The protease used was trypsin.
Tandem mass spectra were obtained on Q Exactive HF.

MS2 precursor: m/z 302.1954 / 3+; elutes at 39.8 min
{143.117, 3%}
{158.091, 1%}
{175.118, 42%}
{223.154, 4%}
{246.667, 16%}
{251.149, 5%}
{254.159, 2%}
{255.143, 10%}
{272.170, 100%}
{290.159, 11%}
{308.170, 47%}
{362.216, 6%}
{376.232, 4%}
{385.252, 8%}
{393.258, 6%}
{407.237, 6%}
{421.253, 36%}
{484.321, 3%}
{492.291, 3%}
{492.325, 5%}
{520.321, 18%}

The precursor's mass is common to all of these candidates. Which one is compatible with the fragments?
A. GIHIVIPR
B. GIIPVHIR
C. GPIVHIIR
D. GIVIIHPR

A, namely GIHIVIPR. Totals of matched b and y ions: 7 for A, 1 for B, 1 for C and 2 for D.

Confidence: almost certain
Annotated peaks:
y2 272.17
b3 308.17
y1 175.12
b4 421.25
b5 520.32
b3-H2O 290.16
y2-NH3 255.14
y3 385.25
a4 393.26
internal IH 251.15
a5 492.33
internal IH-CO 223.15
y4 484.32
a2 143.12
y2-H2O 254.16
y1-NH3 158.09